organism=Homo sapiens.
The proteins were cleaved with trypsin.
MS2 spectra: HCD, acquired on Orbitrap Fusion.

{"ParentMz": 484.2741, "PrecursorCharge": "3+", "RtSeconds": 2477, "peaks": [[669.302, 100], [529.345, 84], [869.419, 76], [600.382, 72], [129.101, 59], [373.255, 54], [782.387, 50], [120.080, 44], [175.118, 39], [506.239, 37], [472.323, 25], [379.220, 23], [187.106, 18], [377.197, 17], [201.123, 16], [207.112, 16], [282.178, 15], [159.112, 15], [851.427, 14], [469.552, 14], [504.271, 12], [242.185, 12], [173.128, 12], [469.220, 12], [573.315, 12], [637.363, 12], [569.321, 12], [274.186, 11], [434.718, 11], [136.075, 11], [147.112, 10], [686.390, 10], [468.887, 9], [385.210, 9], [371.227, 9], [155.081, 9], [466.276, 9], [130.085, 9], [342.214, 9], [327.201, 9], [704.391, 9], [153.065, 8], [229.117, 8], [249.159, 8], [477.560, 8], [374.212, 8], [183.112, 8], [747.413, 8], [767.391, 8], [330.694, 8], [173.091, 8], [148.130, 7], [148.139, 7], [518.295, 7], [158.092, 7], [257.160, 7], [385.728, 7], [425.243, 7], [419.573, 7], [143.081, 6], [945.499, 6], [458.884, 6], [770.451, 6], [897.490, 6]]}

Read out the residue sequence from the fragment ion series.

The precursor appears at m/z 484.2741 with charge 3+; its neutral mass is 1449.800 Da.

Take water plus a proton (19.018) as the start and read the y series from the C-terminus:
y1 175.118: +156.100 = R
y2 274.186: +99.068 = V
y3 373.255: +99.069 = V
y4 472.323: +99.068 = V
y5 529.345: +57.022 = G
y6 600.382: +71.037 = A
y7 747.413: +147.031 = M(+15.99)
Subtracting the last y ion from MH+: 703.39 = an unresolved gap

b series from the N-terminal end, starting value H+ (1.007):
b2 242.185: +241.178 = possibly K + L/I (order not shown)
b3 371.227: +129.042 = E
b ion 704.391: +333.164 = possibly F + W (order not shown)
b ion 851.427: +147.036 = M(+15.99)

Sequence with mass gaps: [241.178 Da]E[333.164 Da]M[Oxidation]AGVVVR.

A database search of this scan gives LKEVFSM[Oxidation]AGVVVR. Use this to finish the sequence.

241.178 Da is LK, whose residues add up to 241.179.
333.164 Da is VFS, whose residues add up to 333.169.
Peptide mass: 1449.801 Da (calculated).

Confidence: firm
Fragment matches: 529.345 [y5], 600.382 [y6], 373.255 [y3], 120.080 [immonium F], 175.118 [y1], 472.323 [y4], 851.427 [b7], 242.185 [b2], 274.186 [y2], 686.390 [b6-H2O], 371.227 [b3], 342.214 [y7-CH4SO++], 327.201 [internal AGVV], 704.391 [b6], 374.212 [y7++], 747.413 [y7], 158.092 [y1-NH3], 257.160 [y2-NH3], 770.451 [y8-CH4SO]
Probable second peptide in the scan: VSIYEAMR, charge 2, m/z 484.75; its peaks: 187.106 [b2], 377.197 [y3], 506.239 [y4], 669.302 [y5], 782.387 [y6], 869.419 [y7]